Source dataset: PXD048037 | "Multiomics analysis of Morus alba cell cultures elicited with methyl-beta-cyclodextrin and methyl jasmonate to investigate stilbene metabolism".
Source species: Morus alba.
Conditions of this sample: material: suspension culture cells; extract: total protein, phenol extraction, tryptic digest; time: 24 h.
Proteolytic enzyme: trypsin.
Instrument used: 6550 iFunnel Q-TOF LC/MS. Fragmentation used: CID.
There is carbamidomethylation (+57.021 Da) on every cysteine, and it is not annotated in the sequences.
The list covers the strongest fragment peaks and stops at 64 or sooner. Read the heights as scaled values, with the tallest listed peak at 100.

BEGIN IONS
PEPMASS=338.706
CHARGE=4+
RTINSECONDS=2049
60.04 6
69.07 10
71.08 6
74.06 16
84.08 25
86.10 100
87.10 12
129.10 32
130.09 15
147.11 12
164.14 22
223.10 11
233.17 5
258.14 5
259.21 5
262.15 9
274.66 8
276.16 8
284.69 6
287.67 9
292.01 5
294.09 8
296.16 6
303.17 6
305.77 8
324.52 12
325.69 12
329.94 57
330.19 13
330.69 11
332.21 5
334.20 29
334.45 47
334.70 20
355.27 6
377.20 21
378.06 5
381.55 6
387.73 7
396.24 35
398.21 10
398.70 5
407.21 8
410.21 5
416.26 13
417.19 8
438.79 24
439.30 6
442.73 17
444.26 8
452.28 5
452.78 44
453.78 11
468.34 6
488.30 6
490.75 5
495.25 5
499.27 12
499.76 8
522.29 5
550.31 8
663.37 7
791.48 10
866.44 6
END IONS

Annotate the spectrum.
y1 147.11, y1^2+ 74.06, y2 276.16, y3 377.20, y7^2+ 407.21, y8^2+ 442.73, y9^2+ 499.27, b3 355.27, b7 791.48, b7^2+ 396.24, b8^2+ 452.78, b9^2+ 488.30, y1-18 129.10, y1-17 130.09, y2-18 258.14, y7-18^2+ 398.21, y7-17^2+ 398.70, y8-18 866.44, y9-17^2+ 490.75, b7-17^2+ 387.73, prec-18^4+ 334.20, prec-17^4+ 334.45, K-17 immonium 84.08, L/I immonium 86.10

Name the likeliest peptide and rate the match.
KLILAHDIATEK
Est. probability: 99%

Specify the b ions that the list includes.
b3, b7, b8 and b9.

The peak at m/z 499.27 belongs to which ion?
At m/z 499.27: y9^2+, corresponding to the last 9 residues (LAHDIATEK), charge 2+.